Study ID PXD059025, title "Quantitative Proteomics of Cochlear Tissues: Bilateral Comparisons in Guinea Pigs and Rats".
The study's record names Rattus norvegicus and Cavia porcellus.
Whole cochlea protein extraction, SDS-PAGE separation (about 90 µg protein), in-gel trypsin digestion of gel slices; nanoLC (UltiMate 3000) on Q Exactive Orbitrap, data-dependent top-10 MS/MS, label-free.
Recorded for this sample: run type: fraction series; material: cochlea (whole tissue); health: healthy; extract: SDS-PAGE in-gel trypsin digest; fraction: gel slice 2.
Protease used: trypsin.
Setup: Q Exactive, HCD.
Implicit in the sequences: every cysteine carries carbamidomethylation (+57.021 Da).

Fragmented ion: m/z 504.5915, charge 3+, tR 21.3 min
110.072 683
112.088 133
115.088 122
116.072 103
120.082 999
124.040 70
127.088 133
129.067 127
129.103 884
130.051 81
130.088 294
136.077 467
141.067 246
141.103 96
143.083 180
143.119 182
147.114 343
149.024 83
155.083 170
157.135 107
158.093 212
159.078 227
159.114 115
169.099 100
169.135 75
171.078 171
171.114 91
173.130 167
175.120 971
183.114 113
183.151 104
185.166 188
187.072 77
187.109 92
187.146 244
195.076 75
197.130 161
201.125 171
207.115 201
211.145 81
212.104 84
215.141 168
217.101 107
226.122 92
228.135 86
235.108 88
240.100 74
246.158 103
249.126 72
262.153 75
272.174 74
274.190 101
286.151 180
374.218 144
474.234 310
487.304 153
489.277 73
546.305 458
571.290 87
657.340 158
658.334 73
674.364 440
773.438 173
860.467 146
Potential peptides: not identified
Neutral mass: 1510.753 Da